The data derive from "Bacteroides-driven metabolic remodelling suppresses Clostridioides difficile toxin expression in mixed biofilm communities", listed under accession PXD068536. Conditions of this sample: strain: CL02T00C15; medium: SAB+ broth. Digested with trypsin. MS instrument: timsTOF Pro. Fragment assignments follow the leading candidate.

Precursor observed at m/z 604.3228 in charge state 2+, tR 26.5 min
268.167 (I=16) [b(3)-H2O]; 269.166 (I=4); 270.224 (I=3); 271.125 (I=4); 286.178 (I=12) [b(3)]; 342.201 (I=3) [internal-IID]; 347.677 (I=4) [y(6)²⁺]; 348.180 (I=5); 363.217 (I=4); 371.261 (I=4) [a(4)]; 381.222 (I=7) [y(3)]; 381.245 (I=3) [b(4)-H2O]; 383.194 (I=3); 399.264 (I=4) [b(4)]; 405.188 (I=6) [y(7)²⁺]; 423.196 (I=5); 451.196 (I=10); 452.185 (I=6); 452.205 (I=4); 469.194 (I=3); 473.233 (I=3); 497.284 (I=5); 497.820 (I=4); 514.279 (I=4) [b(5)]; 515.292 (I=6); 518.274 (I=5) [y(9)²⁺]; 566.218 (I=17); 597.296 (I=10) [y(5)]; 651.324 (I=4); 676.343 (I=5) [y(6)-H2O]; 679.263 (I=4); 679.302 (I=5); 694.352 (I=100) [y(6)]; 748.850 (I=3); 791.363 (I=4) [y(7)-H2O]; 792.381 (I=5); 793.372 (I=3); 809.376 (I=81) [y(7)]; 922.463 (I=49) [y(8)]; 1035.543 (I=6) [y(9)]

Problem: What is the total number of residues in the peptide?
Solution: A total of 11 residues.

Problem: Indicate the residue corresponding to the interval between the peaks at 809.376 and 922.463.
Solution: Subtraction gives 113.087, which matches the residue mass of leucine or isoleucine (L/I) (113.084).

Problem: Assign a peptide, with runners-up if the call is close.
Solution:
1. ATIIDPTDHPK (confidence 0.99)